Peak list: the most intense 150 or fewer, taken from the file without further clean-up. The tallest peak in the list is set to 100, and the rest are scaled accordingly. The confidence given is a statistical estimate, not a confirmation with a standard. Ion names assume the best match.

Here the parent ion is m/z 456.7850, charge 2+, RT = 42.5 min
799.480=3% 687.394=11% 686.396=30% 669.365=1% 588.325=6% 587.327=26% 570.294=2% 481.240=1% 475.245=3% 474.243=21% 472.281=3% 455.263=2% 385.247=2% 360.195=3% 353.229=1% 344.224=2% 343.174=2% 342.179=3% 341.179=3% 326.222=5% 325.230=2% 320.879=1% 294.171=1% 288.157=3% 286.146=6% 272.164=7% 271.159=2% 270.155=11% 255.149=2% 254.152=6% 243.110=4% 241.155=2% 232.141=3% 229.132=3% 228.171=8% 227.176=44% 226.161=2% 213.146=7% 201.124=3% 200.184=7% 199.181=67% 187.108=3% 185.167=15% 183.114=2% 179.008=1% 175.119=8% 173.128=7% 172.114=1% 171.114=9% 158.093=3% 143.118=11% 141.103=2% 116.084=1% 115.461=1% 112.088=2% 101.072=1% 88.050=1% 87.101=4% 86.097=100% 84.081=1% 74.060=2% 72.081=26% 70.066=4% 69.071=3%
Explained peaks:
72.081  immonium V
86.097  immonium L/I
87.101  immonium L/I iso1
101.072  immonium Q
112.088  immonium R-NH3
158.093  y1-NH3
175.119  y1
199.181  a2
200.184  a2 iso1
227.176  b2
232.141  y2
243.110  internal-NQ
294.171  y5 2+
343.174  y3-NH3
455.263  internal-VLNQ
474.243  y4
475.245  y4 iso1
587.327  y5
588.325  y5 iso1
669.365  y6-NH3
686.396  y6
687.394  y6 iso1
799.480  y7
What it could be: {"ILVLNQGR": "almost certain"}
Formula: C40H73N13O11; Bond coverage: 6 of 7

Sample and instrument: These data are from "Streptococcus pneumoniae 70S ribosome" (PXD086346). Organism of origin: Streptococcus pneumoniae TIGR4. The sample: strain: TIGR4; material: purified 70S ribosome; genotype: wild type; extract: in-gel trypsin digest, three gel slices. Digested with trypsin. Spectrometer: Q Exactive HF.